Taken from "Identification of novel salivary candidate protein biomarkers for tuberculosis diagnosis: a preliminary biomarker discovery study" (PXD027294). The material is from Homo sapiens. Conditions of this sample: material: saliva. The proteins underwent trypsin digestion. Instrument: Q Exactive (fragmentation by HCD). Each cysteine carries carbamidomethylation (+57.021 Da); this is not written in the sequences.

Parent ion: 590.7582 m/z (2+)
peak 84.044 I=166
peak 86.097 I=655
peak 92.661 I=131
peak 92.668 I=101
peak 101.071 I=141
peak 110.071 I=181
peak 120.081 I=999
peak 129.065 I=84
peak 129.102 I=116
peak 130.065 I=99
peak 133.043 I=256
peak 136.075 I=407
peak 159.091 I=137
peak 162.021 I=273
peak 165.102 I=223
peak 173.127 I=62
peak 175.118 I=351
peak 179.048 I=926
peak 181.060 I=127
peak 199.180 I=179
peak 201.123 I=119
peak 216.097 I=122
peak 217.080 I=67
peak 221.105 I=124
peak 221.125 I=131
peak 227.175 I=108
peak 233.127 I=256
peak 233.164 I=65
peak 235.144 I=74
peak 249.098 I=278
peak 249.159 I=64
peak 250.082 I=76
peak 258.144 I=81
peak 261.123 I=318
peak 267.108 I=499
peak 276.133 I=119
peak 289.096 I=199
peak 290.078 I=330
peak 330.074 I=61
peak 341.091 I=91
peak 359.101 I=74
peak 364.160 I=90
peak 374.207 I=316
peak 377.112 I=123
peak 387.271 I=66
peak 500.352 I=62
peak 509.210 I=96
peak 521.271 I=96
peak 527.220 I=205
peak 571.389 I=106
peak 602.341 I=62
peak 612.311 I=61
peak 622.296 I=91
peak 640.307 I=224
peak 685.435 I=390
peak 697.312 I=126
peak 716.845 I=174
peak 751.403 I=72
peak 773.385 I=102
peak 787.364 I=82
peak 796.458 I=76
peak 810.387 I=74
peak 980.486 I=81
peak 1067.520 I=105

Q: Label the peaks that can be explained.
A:
  84.04 immonium E-H2O
  86.10 immonium L/I
  101.07 immonium Q
  110.07 immonium H
  120.08 immonium F
  133.04 immonium C(cam)
  136.08 immonium Y
  179.05 y1
  216.10 int(SQ)
  233.13 int(PY-CO)
  249.10 b2-H2O
  261.12 int(PY)
  267.11 b2
  289.10 y2-H2O
  290.08 y2-NH3
  364.16 b3
  374.21 int(PYL)
  377.11 y3-NH3
  509.21 b4-H2O
  521.27 int(PYLF)
  527.22 b4
  612.31 a5
  622.30 b5-H2O
  640.31 b5

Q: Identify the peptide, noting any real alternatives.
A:
1. EHPYLFSQC: 99%

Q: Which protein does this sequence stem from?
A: Leukotriene A-4 hydrolase (LTA4H, P09960), residues 128 to 136.